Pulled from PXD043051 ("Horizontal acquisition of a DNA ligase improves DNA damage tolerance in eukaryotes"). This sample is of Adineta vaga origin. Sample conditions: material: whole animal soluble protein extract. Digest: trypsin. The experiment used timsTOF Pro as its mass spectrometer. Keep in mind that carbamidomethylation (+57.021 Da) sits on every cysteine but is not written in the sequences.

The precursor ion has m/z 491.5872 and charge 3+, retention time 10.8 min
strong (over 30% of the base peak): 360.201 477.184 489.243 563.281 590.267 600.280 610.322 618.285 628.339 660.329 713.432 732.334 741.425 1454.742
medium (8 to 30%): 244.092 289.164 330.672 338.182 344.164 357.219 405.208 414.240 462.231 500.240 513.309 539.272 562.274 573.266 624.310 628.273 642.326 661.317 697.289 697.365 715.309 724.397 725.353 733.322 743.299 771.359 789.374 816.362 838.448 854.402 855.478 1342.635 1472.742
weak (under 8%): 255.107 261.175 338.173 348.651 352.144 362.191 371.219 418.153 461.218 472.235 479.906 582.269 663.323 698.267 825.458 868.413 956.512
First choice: KRIDDLNEEANR, confident, 99%
Formula: C59H101N21O23
Calculated mass: 1471.7379 Da
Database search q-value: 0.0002
Neutral mass: 1471.740 Da
Marked peaks:
* 244.09 = int NE
* 289.16 = y2
* 360.20 = y3
* 371.22 = b6^2+
* 489.24 = y4
* 513.31 = b4
* 600.28 = y5-H2O
* 610.32 = b5-H2O
* 618.29 = y5
* 628.34 = b5
* 713.43 = a6
* 715.31 = y6-NH3
* 724.40 = b6-NH3
* 732.33 = y6
* 741.43 = b6
* 838.45 = b7-NH3
* 855.48 = b7